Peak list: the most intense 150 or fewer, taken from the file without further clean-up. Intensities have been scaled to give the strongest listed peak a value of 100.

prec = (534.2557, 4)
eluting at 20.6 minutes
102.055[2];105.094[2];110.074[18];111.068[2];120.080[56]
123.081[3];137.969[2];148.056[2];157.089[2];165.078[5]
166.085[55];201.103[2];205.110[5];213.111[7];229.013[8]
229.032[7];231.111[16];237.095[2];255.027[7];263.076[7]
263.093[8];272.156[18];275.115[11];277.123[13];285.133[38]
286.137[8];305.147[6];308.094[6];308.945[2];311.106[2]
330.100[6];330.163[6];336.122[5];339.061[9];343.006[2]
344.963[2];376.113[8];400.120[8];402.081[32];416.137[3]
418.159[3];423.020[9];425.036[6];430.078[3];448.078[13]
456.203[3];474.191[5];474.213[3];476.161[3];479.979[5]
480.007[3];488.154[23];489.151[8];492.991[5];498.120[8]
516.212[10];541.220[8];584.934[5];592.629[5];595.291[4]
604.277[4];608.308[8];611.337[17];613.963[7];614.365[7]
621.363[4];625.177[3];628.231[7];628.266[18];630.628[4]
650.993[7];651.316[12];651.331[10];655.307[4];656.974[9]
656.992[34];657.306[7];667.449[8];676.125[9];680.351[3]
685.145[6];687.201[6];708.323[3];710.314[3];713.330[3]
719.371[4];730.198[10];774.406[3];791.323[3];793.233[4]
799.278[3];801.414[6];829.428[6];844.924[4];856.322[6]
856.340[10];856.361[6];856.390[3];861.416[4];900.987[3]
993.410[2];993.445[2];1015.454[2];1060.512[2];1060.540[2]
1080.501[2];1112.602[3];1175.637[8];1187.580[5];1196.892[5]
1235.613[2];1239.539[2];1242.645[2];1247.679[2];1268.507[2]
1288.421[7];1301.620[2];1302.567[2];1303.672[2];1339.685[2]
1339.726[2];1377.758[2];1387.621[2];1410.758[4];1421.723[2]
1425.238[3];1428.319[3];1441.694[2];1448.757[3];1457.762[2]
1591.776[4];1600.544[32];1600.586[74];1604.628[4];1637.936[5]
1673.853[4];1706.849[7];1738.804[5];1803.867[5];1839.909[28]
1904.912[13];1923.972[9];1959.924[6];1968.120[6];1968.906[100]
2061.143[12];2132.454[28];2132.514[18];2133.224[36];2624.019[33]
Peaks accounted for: 1968.906: b16+ | 120.080: immonium F | 166.085: y1+ | 1839.909: b15+ | 110.074: immonium H | 277.123: y2-H2O+ | 1904.912: b16-CH4SO+ | 656.974: b16+++ | 400.120: b3+ | 263.076: b2+ | 657.306: b16+++ M+1 | 628.231: b5+ | 613.963: b15+++ | 856.361: b7+ | 1738.804: b14+ | 861.416: b14-NH3++ | 1591.776: b13+ | 993.410: b8+ | 102.055: immonium E
Sequence: M[Oxidation]DHLDIDHNKKIDFTEF - highly likely
PTMs: oxidation on M1
Precursor mass error: +4.7 ppm
Share of listed intensity explained: 27%
Bond coverage: 9 of 16
Source protein: Filaggrin (FLG, P20930)
Species: Homo sapiens
Order taken from the database: M1-D2, L4-D5, I6-D7, N9-D13

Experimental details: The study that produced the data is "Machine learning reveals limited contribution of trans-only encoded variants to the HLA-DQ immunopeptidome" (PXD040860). The sample comes from Homo sapiens. The sample: run type: fraction series; strain: IHW09031; material: HLA-homozygous B lymphoblastoid cells; medium: RPMI with 15% fetal bovine serum and sodium pyruvate; extract: HLA-DQ-bound peptides (SPVL3 antibody affinity eluate); fraction: RP-HPLC fraction 16. Digestion: none; peptides measured without protease treatment. Acquisition was done on TripleTOF 5600.